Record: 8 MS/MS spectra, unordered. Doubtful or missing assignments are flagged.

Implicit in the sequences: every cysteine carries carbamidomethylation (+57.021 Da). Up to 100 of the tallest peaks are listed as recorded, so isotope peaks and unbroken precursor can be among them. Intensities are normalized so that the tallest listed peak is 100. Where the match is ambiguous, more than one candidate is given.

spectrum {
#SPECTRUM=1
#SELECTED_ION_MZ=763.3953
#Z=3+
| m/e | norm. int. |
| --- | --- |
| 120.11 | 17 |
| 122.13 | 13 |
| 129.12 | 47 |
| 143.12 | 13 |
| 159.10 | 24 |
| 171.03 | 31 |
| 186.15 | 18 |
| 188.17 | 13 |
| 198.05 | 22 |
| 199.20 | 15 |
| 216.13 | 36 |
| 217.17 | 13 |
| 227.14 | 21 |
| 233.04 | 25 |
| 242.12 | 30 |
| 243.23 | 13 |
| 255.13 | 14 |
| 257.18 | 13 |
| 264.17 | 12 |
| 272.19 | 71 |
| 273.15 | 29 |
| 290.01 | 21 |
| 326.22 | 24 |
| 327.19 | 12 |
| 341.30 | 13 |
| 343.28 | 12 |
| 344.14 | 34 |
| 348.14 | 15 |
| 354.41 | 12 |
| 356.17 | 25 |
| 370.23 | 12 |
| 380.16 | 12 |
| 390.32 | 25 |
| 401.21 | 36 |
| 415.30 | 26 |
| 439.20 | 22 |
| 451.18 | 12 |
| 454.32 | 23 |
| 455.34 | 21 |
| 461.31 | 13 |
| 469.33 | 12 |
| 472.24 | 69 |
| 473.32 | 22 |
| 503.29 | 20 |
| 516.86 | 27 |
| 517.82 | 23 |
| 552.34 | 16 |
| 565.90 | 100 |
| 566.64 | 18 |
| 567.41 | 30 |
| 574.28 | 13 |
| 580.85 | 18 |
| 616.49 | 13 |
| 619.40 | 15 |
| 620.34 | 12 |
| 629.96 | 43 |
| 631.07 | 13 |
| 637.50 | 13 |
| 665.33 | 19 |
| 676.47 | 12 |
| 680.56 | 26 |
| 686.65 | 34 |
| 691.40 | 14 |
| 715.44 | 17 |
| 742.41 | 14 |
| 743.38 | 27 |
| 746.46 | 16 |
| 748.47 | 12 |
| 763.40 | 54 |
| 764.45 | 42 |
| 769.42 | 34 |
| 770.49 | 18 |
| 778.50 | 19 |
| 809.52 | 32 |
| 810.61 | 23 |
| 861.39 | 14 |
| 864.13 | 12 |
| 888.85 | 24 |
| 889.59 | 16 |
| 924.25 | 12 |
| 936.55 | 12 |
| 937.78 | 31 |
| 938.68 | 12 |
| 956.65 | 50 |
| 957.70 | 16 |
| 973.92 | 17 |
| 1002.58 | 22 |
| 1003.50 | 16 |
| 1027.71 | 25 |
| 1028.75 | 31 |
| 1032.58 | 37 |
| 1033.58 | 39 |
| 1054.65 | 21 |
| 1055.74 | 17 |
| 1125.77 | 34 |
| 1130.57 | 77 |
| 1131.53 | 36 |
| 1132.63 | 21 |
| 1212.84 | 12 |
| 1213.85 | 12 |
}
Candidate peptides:
* ASGQAFELILKPPS(ph)PISEAPR - very high
PTMs: phosphorylation on S14; Molecular formula: C100H163N26O33P; Intensity explained: 36%
Peak assignments: 272.19 -> y2 +PR, 343.28 -> y3 +A, 472.24 -> y4 +E, 769.42 -> y7 +PIS, 936.55 -> y8 +S(ph), 1033.58 -> y9 +P, 1130.57 -> y10 +P, 565.90 -> y10++, 629.96 -> y11++ +K, 686.65 -> y12++ +L, 743.38 -> y13++ +I, 864.13 -> y15++ +EL, 937.78 -> y16++ +F, 159.10 -> b2 +AS, 216.13 -> b3 +G, 344.14 -> b4 +Q, 415.30 -> b5 +A, 691.40 -> b7 +FE, 255.13 -> y2-NH3, 580.85 -> y11-H3PO4++, 637.50 -> y12-H3PO4++, 326.22 -> y3-NH3 or b4-H2O, 120.11 -> Imm-F, 473.32 -> y4 M+1, 770.49 -> y7 M+1, 1131.53 -> y10 M+1

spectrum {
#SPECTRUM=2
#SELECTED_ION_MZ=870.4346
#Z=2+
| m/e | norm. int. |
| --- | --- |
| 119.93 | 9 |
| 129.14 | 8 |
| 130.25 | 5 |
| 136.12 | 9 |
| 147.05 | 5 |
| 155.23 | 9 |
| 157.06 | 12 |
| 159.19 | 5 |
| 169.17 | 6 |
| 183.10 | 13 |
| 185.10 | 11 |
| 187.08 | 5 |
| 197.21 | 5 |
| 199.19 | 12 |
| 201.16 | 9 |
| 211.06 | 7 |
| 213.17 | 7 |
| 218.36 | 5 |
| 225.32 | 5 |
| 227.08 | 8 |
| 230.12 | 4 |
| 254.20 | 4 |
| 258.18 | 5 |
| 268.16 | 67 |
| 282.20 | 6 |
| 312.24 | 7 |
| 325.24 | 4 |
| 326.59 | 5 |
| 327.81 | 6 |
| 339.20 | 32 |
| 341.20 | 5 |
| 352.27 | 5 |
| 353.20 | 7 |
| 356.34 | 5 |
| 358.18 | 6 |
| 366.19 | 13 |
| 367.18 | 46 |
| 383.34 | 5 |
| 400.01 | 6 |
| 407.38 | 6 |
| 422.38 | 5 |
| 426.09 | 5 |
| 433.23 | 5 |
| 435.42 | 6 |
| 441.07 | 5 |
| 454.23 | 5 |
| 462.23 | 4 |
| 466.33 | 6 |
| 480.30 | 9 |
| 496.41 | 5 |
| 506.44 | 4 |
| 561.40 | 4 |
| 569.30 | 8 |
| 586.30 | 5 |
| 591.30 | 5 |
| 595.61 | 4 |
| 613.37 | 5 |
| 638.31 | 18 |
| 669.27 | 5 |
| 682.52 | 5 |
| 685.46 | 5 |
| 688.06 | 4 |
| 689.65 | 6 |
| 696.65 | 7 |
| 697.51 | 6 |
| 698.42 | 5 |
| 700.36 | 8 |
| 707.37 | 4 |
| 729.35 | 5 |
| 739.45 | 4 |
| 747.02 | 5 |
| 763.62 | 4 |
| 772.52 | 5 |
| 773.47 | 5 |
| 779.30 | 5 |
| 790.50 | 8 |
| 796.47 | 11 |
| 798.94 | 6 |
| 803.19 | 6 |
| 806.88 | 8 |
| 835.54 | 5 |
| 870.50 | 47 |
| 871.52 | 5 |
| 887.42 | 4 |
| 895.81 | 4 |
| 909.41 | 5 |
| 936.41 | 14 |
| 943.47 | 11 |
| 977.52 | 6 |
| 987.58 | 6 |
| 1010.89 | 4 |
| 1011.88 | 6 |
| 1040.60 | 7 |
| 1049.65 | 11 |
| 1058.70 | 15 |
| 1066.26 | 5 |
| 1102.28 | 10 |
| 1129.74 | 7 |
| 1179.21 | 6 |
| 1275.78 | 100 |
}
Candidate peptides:
* ALT(ph)VPELTQQVFDAK - very high
PTMs: phosphorylation on T3; Molecular formula: C75H123N18O27P; Intensity explained: 39%
Peak assignments: 147.05 -> y1 +K, 218.36 -> y2 +A, 480.30 -> y4 +FD, 707.37 -> y6 +QV, 835.54 -> y7 +Q, 936.41 -> y8 +T, 1049.65 -> y9 +L, 1275.78 -> y11 +PE, 638.31 -> y11++, 185.10 -> b2 +AL, 366.19 -> b3 +T(ph), 129.14 -> y1-H2O, 201.16 -> y2-NH3, 462.23 -> y4-H2O, 561.40 -> y5-H2O, 268.16 -> b3-H3PO4, 367.18 -> b4-H3PO4, 887.42 -> b8-H2O, 157.06 -> a2, 119.93 -> Imm-F

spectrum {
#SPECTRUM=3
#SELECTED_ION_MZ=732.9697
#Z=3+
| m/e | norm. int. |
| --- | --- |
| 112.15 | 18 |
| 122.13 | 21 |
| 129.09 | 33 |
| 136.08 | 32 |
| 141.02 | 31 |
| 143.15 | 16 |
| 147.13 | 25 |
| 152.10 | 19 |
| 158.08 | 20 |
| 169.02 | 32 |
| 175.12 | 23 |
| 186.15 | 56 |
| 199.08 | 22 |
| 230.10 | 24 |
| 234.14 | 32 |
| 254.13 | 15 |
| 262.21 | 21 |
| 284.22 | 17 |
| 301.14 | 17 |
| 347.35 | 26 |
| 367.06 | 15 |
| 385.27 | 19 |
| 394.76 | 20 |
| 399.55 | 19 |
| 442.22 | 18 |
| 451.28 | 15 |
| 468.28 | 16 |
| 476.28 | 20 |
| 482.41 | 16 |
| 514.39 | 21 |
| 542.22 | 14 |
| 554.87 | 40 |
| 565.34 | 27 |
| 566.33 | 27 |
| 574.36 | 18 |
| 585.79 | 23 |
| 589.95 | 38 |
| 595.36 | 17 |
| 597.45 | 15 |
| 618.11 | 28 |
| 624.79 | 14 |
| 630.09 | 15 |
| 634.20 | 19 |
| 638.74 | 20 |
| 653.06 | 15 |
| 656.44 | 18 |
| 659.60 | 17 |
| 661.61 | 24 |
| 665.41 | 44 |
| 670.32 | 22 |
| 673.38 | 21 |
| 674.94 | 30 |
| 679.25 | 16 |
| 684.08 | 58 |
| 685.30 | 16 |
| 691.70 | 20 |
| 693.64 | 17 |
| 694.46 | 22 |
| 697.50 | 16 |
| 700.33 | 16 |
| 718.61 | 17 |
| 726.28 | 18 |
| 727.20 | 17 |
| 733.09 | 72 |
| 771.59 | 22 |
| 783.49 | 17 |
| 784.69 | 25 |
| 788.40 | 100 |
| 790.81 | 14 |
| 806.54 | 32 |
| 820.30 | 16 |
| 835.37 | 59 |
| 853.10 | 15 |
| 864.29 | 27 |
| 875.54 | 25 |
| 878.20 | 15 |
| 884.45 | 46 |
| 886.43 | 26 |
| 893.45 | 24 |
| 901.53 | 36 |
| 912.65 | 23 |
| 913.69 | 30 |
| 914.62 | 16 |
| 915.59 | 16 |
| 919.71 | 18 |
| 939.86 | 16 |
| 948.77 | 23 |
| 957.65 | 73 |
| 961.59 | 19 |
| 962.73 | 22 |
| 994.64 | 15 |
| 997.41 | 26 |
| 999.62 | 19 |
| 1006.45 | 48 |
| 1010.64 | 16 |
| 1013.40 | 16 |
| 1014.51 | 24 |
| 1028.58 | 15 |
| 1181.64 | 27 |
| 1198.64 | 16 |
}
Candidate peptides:
* ANDESNEHSDVIDS(ph)QELSK - high
PTMs: phosphorylation on S14; Molecular formula: C84H134N25O42P; Intensity explained: 31%
Peak assignments: 147.13 -> y1 +K, 234.14 -> y2 +S, 347.35 -> y3 +L, 476.28 -> y4 +E, 886.43 -> y7 +DS(ph)Q, 999.62 -> y8 +I, 884.45 -> y15++, 589.95 -> y15+++, 1006.45 -> y17++ +DE, 186.15 -> b2 +AN, 301.14 -> b3 +D, 656.44 -> b12++, 129.09 -> y1-H2O, 673.38 -> y6-H3PO4, 901.53 -> y8-H3PO4, 835.37 -> y15-H3PO4++, 957.65 -> y17-H3PO4++, 169.02 -> b2-NH3, 158.08 -> a2, 788.40 -> y7-H3PO4 or b14-H2O++, 700.33 -> p-H3PO4+++

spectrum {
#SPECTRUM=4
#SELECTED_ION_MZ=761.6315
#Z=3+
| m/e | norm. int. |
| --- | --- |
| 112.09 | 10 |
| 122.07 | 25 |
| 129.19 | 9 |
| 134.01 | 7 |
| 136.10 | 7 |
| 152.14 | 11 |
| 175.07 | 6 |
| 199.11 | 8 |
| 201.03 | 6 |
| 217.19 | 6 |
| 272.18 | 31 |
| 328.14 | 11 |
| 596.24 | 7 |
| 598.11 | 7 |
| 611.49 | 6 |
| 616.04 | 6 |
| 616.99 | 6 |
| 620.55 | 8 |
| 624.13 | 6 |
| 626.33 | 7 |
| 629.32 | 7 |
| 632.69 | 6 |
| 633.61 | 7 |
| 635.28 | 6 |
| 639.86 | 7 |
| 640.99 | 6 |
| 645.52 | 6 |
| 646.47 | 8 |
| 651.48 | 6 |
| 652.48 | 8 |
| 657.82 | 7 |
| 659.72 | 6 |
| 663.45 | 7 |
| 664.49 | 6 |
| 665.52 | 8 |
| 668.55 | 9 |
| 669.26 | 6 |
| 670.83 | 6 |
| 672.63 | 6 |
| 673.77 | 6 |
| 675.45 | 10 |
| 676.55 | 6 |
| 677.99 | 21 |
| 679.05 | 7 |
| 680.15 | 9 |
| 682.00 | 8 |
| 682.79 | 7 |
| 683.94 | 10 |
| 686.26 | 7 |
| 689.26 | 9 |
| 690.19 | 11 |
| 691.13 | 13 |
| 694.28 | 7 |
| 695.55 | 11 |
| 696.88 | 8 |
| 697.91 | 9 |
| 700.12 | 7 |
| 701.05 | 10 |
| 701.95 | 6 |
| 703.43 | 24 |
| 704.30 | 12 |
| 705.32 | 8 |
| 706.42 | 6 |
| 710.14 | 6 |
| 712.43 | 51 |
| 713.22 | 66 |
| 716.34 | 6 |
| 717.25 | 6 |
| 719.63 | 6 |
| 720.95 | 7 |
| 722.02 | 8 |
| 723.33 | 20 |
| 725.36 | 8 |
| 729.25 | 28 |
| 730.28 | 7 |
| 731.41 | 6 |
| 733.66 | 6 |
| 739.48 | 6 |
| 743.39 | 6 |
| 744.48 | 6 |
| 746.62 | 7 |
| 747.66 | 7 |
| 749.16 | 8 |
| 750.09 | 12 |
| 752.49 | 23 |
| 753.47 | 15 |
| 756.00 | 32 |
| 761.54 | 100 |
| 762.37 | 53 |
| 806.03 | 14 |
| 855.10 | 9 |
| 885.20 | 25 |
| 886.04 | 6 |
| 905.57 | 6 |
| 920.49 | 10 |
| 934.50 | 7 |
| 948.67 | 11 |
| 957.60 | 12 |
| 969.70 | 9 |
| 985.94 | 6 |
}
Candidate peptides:
* ESEAGTGSSEHEDGEREGS(ph)PR - moderate
* ESEAGTGSS(ph)EHEDGEREGSPR - very low
The doubt is over which residue is modified.
Peak assignments under the best match: 175.07 -> y1 +R, 272.18 -> y2 +P, 739.48 -> y12++, 855.10 -> y15++ +GSS, 905.57 -> y16++ +T, 969.70 -> y18++ +AG, 217.19 -> b2 +ES, 199.11 -> b2-H2O, 328.14 -> b3-H2O, 957.60 -> b19-H3PO4++, 885.20 -> y17-H3PO4++ or b17-H2O++, 729.25 -> p-H3PO4+++, 756.00 -> p-H2O+++

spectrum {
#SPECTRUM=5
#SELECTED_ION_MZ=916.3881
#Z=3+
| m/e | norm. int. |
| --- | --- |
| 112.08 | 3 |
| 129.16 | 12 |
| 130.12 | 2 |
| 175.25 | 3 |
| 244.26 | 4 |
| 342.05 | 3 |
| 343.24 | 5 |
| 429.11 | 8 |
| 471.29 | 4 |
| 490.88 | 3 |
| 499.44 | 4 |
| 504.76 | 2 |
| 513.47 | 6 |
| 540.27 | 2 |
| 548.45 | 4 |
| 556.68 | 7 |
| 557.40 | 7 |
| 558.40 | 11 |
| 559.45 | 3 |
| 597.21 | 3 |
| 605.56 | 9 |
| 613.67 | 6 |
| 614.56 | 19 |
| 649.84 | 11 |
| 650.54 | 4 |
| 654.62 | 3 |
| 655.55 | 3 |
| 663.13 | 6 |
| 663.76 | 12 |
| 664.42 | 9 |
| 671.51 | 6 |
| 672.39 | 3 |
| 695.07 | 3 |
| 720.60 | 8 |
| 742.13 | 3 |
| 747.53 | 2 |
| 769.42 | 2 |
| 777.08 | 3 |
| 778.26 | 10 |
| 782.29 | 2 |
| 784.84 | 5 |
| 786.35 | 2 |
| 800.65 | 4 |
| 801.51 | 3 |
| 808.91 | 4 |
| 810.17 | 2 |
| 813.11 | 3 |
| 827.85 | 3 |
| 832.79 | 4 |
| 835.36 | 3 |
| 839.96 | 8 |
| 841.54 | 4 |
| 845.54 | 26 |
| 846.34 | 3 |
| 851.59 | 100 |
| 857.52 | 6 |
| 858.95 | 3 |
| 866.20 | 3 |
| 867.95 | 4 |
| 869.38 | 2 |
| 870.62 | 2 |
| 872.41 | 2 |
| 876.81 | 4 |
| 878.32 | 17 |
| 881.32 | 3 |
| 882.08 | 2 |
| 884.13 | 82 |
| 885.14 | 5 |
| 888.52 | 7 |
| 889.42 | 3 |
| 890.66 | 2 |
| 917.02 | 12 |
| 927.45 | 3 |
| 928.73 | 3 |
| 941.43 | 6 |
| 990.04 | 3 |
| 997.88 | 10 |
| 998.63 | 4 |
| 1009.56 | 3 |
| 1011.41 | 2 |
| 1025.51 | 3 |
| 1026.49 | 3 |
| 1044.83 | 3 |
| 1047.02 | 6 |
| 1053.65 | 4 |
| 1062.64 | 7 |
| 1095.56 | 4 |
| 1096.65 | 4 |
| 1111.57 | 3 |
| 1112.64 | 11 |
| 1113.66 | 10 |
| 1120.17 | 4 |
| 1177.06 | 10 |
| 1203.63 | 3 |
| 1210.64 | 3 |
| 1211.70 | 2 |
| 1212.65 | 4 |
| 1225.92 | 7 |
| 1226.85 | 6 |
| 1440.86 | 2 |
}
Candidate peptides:
* KANDESNEHSDVIDS(ph)QELSKVS(ph)R - high
PTMs: phosphorylation on S15 and phosphorylation on S22; Molecular formula: C104H173N33O50P2; Intensity explained: 35%
Peak assignments: 175.25 -> y1 +R, 1026.49 -> y8, 429.11 -> b4, 888.52 -> b8, 1025.51 -> b9 +H, 1112.64 -> b10 +S, 614.56 -> b11++ +D, 720.60 -> b13++ +VI, 778.26 -> b14++ +D, 990.04 -> b17++ +S(ph)QE, 1203.63 -> b21++, 244.26 -> y2-H3PO4, 343.24 -> y3-H3PO4, 471.29 -> y4-H3PO4, 671.51 -> y6-H3PO4, 800.65 -> y7-H3PO4, 928.73 -> y8-H3PO4, 605.56 -> b11-H2O++, 997.88 -> b18-H3PO4++, 558.40 -> b5 or y5-H3PO4, 663.76 -> b12++ or y16+++, 884.13 -> p-H3PO4+++, 672.39 -> y6-H3PO4 M+1, 889.42 -> b8 M+1, 1113.66 -> b10 M+1

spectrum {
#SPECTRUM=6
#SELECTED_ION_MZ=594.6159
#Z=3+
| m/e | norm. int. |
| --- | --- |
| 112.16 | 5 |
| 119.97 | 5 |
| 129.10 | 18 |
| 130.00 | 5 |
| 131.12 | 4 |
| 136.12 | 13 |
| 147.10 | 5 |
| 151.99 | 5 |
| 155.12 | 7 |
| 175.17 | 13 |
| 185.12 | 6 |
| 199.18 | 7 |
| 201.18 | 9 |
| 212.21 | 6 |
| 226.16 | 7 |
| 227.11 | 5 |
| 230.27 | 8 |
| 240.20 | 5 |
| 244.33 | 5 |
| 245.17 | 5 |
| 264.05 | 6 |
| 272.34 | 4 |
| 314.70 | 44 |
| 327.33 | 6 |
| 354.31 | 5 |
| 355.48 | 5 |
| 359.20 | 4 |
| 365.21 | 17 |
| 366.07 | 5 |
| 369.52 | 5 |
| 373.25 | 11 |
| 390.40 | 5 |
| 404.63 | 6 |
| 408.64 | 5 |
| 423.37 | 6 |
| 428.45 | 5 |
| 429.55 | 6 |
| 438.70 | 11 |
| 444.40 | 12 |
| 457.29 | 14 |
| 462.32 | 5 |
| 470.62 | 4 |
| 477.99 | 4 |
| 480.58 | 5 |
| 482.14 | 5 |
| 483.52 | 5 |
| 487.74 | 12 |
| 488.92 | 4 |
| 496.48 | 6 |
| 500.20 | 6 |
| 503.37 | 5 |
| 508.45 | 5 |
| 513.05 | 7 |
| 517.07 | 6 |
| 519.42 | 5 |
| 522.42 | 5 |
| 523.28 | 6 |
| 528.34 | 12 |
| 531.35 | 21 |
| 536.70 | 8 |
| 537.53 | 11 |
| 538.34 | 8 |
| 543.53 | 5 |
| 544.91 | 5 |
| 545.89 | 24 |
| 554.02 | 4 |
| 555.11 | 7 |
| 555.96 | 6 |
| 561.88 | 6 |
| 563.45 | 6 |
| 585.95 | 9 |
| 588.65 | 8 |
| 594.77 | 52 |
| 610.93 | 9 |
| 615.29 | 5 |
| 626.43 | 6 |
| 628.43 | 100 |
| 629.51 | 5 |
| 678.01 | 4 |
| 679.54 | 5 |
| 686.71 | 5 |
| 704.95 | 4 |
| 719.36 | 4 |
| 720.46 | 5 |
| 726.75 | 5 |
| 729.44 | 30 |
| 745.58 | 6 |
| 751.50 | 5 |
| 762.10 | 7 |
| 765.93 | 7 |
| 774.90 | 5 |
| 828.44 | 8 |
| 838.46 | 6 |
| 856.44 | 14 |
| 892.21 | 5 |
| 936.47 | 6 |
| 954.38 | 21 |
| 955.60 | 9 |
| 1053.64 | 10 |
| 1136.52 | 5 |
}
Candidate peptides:
* TKS(ph)PTDDEVTPSAVVR - high
* TKSPT(ph)DDEVTPSAVVR - very low
* T(ph)KSPTDDEVTPSAVVR - very low
The doubt is over which residue is modified.
PTMs: phosphorylation on S3; Molecular formula: C71H121N20O31P; Intensity explained: 36%
Peak assignments under the best match: 175.17 -> y1 +R, 373.25 -> y3 +VV, 444.40 -> y4 +A, 531.35 -> y5 +S, 628.43 -> y6 +P, 314.70 -> y6++, 729.44 -> y7 +T, 365.21 -> y7++, 828.44 -> y8 +V, 536.70 -> y10++ +DE, 230.27 -> b2 +TK, 954.38 -> b8, 212.21 -> b2-H2O, 856.44 -> b8-H3PO4, 1136.52 -> b10-H2O, 588.65 -> p-H2O+++, 629.51 -> y6 M+1

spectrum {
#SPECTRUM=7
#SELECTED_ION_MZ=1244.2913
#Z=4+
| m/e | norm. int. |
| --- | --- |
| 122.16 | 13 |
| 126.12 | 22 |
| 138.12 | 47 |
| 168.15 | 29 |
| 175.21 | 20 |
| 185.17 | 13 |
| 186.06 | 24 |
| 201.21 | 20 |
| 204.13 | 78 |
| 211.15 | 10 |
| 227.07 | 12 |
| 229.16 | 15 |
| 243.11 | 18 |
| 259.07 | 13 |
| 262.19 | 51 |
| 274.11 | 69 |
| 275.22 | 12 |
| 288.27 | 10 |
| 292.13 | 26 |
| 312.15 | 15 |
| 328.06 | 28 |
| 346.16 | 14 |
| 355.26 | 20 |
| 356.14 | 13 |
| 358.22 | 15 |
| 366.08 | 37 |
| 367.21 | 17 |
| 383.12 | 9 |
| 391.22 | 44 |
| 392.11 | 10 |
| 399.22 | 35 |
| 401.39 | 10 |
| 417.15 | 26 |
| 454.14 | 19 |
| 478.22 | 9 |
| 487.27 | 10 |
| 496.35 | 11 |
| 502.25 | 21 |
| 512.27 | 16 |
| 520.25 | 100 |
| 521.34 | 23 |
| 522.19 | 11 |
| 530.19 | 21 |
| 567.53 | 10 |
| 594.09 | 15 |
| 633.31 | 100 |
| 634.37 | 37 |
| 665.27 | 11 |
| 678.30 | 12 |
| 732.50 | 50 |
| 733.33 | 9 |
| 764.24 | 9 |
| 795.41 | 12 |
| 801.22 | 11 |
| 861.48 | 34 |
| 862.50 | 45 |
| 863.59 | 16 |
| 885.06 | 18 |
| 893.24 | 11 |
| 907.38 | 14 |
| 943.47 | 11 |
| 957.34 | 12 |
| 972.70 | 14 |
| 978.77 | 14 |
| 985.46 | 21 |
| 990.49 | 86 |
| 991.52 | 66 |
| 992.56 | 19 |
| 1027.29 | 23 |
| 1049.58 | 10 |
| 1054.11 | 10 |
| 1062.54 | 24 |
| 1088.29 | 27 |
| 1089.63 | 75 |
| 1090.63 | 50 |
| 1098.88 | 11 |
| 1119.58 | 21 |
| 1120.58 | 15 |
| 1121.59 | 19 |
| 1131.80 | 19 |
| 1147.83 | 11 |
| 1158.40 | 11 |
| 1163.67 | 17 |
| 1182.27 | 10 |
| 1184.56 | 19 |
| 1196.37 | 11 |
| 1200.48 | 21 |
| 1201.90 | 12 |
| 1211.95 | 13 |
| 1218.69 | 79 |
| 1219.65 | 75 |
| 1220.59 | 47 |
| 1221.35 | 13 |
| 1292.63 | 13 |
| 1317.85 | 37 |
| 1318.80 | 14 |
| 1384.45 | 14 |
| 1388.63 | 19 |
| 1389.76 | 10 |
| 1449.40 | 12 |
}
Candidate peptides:
* ESEALPEKEGEELGEGERPEEDAAALELS(ph)S(ph)DEAVEVEEVIEESR - very high
PTMs: phosphorylation on S29 and phosphorylation on S30; Molecular formula: C199H319N51O93P2; Intensity explained: 47%
Peak assignments: 175.21 -> y1 +R, 262.19 -> y2 +S, 391.22 -> y3 +E, 520.25 -> y4 +E, 633.31 -> y5 +I, 732.50 -> y6 +V, 861.48 -> y7 +E, 990.49 -> y8 +E, 1089.63 -> y9 +V, 1218.69 -> y10 +E, 1317.85 -> y11 +V, 1388.63 -> y12 +A, 346.16 -> b3 +ESE, 417.15 -> b4 +A, 530.19 -> b5 +L, 399.22 -> b4-H2O, 512.27 -> b5-H2O, 502.25 -> y4-H2O or a5, 985.46 -> b18++ or a9, 392.11 -> y3 M+1, 521.34 -> y4 M+1, 634.37 -> y5 M+1, 733.33 -> y6 M+1, 991.52 -> y8 M+1, 1090.63 -> y9 M+1, 1219.65 -> y10 M+1, 1318.80 -> y11 M+1, 1389.76 -> y12 M+1

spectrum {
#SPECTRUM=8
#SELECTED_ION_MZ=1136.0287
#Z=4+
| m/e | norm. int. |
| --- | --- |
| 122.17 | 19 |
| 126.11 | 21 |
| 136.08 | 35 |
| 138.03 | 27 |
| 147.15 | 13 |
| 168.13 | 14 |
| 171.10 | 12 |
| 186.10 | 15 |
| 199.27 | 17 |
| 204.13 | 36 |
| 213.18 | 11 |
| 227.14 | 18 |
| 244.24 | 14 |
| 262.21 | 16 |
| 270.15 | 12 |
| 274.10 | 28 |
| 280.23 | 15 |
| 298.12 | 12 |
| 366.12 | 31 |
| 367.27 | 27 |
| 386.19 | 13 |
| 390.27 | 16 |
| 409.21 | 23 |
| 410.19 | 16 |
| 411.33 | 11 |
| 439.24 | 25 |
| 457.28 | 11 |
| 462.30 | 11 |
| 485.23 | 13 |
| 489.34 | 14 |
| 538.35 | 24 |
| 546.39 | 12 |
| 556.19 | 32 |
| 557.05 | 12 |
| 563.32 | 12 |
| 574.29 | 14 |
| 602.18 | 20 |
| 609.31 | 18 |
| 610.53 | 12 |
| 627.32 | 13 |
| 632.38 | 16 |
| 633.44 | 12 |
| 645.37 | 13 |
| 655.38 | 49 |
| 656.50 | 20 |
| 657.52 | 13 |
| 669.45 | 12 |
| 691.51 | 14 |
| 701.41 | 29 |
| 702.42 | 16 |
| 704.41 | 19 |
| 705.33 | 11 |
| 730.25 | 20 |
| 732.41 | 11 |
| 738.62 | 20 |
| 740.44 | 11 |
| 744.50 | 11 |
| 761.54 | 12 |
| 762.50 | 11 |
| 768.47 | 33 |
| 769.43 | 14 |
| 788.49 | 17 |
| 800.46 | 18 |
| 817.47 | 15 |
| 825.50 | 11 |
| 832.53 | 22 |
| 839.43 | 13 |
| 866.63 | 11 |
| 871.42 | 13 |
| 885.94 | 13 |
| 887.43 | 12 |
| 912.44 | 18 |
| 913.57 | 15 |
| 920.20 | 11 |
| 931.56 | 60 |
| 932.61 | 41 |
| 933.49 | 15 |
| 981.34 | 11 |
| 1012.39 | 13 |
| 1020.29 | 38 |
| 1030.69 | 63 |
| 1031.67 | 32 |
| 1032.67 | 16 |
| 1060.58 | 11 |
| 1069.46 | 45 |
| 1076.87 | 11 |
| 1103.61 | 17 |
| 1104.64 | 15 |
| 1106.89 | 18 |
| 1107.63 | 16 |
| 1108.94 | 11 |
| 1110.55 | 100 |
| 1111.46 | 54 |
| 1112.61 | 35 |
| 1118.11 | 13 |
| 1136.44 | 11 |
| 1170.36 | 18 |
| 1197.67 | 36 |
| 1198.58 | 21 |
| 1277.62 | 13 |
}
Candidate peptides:
* AVVTGQVLYVPDPEYVSSVESSPSLS(ph)PVS(ph)PLSPTSSEAEFDK - low
* AVVTGQVLYVPDPEYVSSVESSPSLS(ph)PVSPLS(ph)PTSSEAEFDK - very low
* AVVTGQVLYVPDPEYVSSVESSPS(ph)LSPVS(ph)PLSPTSSEAEFDK - very low
* AVVTGQVLYVPDPEYVSSVESS(ph)PSLSPVS(ph)PLSPTSSEAEFDK - very low
The doubt is over which residue is modified.
Peak assignments under the best match: 147.15 -> y1 +K, 262.21 -> y2 +D, 409.21 -> y3 +F, 609.31 -> y5 +AE, 825.50 -> y7 +SE, 912.44 -> y8 +S, 1110.55 -> y10 +PT, 1197.67 -> y11 +S, 704.41 -> y13++ +PL, 885.94 -> y16++ +PVS(ph), 1069.46 -> y19++ +SLS(ph), 1118.11 -> y20++ +P, 171.10 -> b2 +AV, 655.38 -> b7, 768.47 -> b8 +L, 931.56 -> b9 +Y, 1030.69 -> b10 +V, 538.35 -> y4 or b6-H2O, 556.19 -> b6 or y10++, 136.08 -> Imm-Y, 656.50 -> b7 M+1, 769.43 -> b8 M+1, 932.61 -> b9 M+1, 1031.67 -> b10 M+1, 1111.46 -> y10 M+1, 1198.58 -> y11 M+1

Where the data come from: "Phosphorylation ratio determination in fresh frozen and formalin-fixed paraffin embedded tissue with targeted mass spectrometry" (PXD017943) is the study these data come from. Taxonomy: Homo sapiens. The spectra were recorded on Orbitrap Fusion Lumos. Low-resolution MS/MS; allow 0.5 m/z on fragment masses.